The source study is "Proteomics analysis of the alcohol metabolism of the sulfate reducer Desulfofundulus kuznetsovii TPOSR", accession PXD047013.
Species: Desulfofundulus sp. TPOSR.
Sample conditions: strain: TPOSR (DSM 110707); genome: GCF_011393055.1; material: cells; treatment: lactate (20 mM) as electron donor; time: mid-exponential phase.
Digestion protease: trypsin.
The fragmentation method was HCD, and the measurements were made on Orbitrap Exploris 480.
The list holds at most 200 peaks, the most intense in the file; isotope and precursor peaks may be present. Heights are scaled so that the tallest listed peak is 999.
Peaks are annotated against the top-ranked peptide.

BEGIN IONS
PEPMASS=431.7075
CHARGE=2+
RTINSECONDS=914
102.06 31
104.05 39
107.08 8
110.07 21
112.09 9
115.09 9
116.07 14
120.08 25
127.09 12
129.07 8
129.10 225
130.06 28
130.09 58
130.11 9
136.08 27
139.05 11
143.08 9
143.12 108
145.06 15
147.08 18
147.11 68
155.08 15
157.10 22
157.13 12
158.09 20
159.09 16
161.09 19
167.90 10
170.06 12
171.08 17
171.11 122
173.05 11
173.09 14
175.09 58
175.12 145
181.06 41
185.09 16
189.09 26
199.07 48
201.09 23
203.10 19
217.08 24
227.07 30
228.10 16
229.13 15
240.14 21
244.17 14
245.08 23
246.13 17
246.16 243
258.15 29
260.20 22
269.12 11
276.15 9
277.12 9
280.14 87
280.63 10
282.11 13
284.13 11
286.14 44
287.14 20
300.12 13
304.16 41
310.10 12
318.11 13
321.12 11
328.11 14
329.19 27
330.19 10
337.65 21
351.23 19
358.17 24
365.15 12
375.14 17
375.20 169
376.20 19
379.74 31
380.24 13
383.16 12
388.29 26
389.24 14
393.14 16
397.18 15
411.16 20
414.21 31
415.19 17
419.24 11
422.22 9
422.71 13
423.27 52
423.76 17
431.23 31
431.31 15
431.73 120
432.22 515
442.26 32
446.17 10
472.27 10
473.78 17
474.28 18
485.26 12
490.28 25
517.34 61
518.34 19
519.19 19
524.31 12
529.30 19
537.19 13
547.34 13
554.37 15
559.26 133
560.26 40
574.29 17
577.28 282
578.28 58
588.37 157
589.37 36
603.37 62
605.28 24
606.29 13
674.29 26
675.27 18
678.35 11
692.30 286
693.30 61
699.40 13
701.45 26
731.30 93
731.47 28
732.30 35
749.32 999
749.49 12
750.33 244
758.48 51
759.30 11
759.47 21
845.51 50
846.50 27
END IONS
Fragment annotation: 175.12 (y1); 304.16 (y2); 375.20 (y3); 577.28 (y4); 692.30 (y5); 749.32 (y6); 171.11 (b2); 286.14 (b3); 158.09 (y1-NH3); 287.14 (y2-NH3); 358.17 (y3-NH3); 559.26 (y4-H2O); 280.14 (y4-H2O++); 280.63 (y4-NH3++); 674.29 (y5-H2O); 675.27 (y5-NH3); 337.65 (y5-H2O++); 143.12 (a2); 258.15 (a3); 173.09 (int AE-CO); 201.09 (int AE); 318.11 (int DW(ox)); 446.17 (int GDW(ox)A); 102.06 (imm E); 112.09 (imm R-NH3); 159.09 (imm W); 376.20 (y3 iso1); 578.28 (y4 iso1); 693.30 (y5 iso1); 750.33 (y6 iso1)
Top hit: LGDW(ox)AER
Confidence: very likely, 90%
Modified residues: oxidation on W4; Mass error: +2.7 ppm; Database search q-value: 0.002; Order taken from the database: none